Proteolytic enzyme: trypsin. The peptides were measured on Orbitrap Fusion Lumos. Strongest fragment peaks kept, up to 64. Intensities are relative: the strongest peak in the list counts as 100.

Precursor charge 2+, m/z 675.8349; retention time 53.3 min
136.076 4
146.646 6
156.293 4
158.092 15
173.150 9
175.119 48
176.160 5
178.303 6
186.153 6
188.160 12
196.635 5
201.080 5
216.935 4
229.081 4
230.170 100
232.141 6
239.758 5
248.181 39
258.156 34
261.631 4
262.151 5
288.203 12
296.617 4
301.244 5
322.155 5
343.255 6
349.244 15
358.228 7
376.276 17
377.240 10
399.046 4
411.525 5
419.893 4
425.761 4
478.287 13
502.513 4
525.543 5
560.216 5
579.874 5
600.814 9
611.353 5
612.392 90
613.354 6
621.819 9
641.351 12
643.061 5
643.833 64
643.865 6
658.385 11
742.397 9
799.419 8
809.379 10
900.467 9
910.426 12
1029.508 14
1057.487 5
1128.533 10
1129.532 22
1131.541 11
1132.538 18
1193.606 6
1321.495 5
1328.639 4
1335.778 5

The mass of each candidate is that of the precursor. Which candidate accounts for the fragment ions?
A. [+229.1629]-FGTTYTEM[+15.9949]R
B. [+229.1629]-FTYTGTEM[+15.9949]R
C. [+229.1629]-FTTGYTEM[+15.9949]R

Best fit: B
Compare the matched b and y ions: 6 for A, 9 for B and 7 for C.

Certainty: high, 99%
Annotated peaks: [(175.119, "y1 +R"), (322.155, "y2 +M[+15.9949]"), (377.240, "b1 +[+229.1629]-F"), (478.287, "b2 +T"), (641.351, "b3 +Y"), (742.397, "b4 +T"), (799.419, "b5 +G"), (900.467, "b6 +T"), (1029.508, "b7 +E"), (158.092, "y1-NH3"), (258.156, "y2-CH4SO"), (809.379, "y7-CH4SO"), (910.426, "y8-CH4SO"), (349.244, "a1"), (613.354, "a3"), (643.833, "p-CH4SO²⁺"), (136.076, "imm(Y)"), (230.170, "whole tag")]